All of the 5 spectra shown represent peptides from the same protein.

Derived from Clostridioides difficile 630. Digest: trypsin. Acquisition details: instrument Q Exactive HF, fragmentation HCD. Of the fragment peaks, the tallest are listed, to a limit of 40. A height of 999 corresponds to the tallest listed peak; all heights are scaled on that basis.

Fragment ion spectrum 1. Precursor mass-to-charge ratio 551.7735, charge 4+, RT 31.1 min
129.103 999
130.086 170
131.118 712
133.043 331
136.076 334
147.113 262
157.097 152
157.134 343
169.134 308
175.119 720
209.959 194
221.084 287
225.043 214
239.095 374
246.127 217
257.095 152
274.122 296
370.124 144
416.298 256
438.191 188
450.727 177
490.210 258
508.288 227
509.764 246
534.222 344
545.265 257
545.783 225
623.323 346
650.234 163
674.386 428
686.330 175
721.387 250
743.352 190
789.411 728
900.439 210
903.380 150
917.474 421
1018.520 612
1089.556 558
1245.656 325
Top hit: IC[Carbamidomethyl]GSGKC[Carbamidomethyl]PVGVATQDEELRK (confidence 0.99)
Peak identities: y1 (147.113); y3 (416.298); y5 (674.386); y6 (789.411); y7 (917.474); y8 (1018.520); y8^2+ (509.764); y9 (1089.556); y11 (1245.656); y11^2+ (623.323); y13^2+ (721.387); b2 (274.122); y1-H2O (129.103); y1-NH3 (130.086); y7-NH3 (900.439); y7-NH3^2+ (450.727); a2 (246.127); internal VG (157.097); imm(C(cam)) (133.043)

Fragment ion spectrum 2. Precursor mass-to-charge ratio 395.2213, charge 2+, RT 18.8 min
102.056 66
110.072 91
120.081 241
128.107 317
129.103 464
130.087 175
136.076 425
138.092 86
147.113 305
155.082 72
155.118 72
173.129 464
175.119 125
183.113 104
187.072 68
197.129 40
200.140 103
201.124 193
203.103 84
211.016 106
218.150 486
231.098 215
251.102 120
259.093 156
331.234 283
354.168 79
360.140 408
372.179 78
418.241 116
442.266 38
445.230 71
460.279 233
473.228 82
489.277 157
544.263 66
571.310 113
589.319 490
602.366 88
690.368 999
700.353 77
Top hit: VTEEIAK (confidence 0.99)
Peak identities: y1 (147.113); y2 (218.150); y3 (331.234); y4 (460.279); y5 (589.319); y6 (690.368); b2 (201.124); y1-H2O (129.103); y1-NH3 (130.087); y2-H2O (200.140); y4-H2O (442.266); y5-H2O (571.310); b2-H2O (183.113); a2 (173.129); internal TE-CO (203.103); internal TE (231.098); internal EE (259.093); internal EEI-H2O (354.168); internal TEE (360.140); internal EEI (372.179); internal TEEI (473.228); imm(E) (102.056)

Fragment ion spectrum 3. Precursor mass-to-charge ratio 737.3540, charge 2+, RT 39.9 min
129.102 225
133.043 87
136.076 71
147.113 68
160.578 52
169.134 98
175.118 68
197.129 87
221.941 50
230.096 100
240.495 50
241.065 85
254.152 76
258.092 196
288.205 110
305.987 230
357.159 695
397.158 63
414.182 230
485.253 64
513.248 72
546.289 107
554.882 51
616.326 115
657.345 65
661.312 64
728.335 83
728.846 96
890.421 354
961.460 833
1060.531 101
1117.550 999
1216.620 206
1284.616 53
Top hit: C[Carbamidomethyl]PVGVATQDEELR (confidence 0.99)
Peak identities: y1 (175.118); y2 (288.205); y4 (546.289); y5 (661.312); y7 (890.421); y8 (961.460); y9 (1060.531); y10 (1117.550); y11 (1216.620); y12^2+ (657.345); b2 (258.092); b3 (357.159); b4 (414.182); b5 (513.248); a1 (133.043); a2 (230.096); a5 (485.253); precursor-NH3^2+ (728.846); internal PV-CO (169.134); internal PV (197.129); internal PVG (254.152)

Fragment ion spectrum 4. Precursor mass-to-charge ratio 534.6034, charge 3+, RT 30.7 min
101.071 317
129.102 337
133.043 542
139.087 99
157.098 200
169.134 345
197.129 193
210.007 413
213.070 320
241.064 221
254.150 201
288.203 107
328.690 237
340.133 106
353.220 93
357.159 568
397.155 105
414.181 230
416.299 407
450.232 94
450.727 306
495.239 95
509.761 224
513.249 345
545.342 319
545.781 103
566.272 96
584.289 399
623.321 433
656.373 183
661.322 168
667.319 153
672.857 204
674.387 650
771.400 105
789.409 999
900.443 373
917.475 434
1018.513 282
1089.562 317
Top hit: C[Carbamidomethyl]PVGVATQDEELRK (confidence 0.99)
Peak identities: y3 (416.299); y4 (545.342); y5 (674.387); y6 (789.409); y7 (917.475); y8 (1018.513); y8^2+ (509.761); y9 (1089.562); y11^2+ (623.321); y12^2+ (672.857); b3 (357.159); b4 (414.181); b5 (513.249); b6 (584.289); y1-H2O (129.102); y5-H2O (656.373); y5-H2O^2+ (328.690); y6-H2O (771.400); y7-NH3 (900.443); y7-H2O^2+ (450.232); y7-NH3^2+ (450.727); b5-H2O (495.239); b6-H2O (566.272); b7-H2O (667.319); a1 (133.043); internal VG (157.098); internal PV-CO (169.134); internal PV (197.129); internal PVG (254.150); internal PVGV (353.220); imm(Q) (101.071)

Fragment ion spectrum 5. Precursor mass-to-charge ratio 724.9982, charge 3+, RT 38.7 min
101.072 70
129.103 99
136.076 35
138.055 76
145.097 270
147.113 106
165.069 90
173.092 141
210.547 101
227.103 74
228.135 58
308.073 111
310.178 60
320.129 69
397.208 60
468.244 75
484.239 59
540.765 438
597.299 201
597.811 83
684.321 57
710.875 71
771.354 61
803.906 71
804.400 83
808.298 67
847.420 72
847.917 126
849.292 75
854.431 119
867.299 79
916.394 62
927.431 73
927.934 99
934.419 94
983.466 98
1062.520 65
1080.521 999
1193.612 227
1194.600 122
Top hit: TAM[Oxidation]C[Carbamidomethyl]SGEGGILPEEKEASYK (confidence 0.99)
Peak identities: y1 (147.113); y2 (310.178); y3 (397.208); y4 (468.244); y5 (597.299); y7 (854.431); y8 (983.466); y9 (1080.521); y9^2+ (540.765); y10 (1193.612); y13^2+ (710.875); y15^2+ (803.906); y16^2+ (847.420); y17^2+ (927.431); b2 (173.092); b3 (320.129); b9 (867.299); y1-H2O (129.103); y9-H2O (1062.520); b9-H2O (849.292); a2 (145.097); internal PE (227.103); internal GGI (228.135); internal M[Oxidation]C[Carbamidomethyl] (308.073); internal PEEK (484.239); internal PEEKEA (684.321); imm(Y) (136.076); y16^2+ isotope (847.917); y17^2+ isotope (927.934)

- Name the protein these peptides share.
  Oxidative stress glutamate synthase (CD630_08280, Q18A21).

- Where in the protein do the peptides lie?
  TAMCSGEGGILPEEKEASYK (185-204), VTEEIAK (248-254), ICGSGKCPVGVATQDEELRK (403-422), CPVGVATQDEELR (409-421), CPVGVATQDEELRK (409-422).

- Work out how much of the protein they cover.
  They cover 47 of 480 residues (10%).